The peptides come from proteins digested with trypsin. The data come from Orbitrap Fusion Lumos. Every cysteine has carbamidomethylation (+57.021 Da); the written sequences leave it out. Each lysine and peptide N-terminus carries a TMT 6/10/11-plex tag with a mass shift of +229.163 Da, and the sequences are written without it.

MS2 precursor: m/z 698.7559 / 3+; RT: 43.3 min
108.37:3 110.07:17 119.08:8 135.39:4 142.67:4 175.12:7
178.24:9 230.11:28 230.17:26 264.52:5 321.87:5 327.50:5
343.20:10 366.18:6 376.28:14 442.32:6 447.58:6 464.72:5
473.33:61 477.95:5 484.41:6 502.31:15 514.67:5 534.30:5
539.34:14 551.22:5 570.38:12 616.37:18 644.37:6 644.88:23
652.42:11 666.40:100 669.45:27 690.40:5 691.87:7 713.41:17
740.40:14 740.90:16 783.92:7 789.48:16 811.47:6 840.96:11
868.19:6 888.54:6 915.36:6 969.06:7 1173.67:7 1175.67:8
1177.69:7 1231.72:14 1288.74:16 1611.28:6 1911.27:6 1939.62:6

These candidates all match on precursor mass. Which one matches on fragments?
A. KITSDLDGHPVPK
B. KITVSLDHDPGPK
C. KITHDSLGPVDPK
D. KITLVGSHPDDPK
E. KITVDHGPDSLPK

Answer A: KITSDLDGHPVPK.

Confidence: secure
Peak identities:
imm H	110.07
cleaved tag	230.17
y1	376.28
y2	473.33
b5²⁺	502.31
b7²⁺	616.37
b8²⁺	644.88
y4-NH3	652.42
y4	669.45
b9²⁺	713.41
y5-NH3	789.48
b11²⁺	811.47
b7	1231.72
b8	1288.74